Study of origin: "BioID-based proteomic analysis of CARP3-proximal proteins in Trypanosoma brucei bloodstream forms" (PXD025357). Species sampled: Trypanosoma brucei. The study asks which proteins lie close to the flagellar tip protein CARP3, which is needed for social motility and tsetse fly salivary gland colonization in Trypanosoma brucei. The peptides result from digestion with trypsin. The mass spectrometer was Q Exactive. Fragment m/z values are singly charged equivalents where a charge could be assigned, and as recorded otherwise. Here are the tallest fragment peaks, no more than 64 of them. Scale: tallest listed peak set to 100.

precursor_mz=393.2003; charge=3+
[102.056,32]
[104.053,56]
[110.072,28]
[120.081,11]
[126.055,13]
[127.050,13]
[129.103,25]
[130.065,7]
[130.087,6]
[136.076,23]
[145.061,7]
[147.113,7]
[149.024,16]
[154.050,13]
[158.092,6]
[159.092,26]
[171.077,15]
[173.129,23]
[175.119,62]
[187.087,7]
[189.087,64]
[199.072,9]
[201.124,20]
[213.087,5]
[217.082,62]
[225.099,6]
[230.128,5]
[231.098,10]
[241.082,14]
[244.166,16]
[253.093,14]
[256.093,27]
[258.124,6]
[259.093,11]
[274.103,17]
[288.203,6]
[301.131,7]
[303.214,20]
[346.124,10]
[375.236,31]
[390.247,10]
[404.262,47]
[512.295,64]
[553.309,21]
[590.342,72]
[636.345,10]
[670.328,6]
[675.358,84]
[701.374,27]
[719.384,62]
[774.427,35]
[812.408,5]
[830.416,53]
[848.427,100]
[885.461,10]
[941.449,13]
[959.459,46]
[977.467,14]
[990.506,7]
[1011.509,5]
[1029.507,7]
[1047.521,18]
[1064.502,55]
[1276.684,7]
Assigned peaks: 175.12 y1+, 303.21 y2+, 404.26 y3+, 590.34 y4+, 719.38 y5+, 848.43 y6+, 977.47 y7+, 1064.50 y8+, 201.12 b2+, 158.09 y1-NH3+, 701.37 y5-H2O+, 830.42 y6-H2O+, 959.46 y7-H2O+, 173.13 a2+, 189.09 int. SE-CO, 199.07 int. SE-H2O, 217.08 int. SE, 231.10 int. EE-CO, 241.08 int. EE-H2O, 259.09 int. EE, 346.12 int. SEE, 102.06 immonium E, 159.09 immonium W
Leading candidate: LSEEEWTKR (high, 99%)
PTMs: none; Precursor mass error: +1.3 ppm; Bonds covered: 8 of 8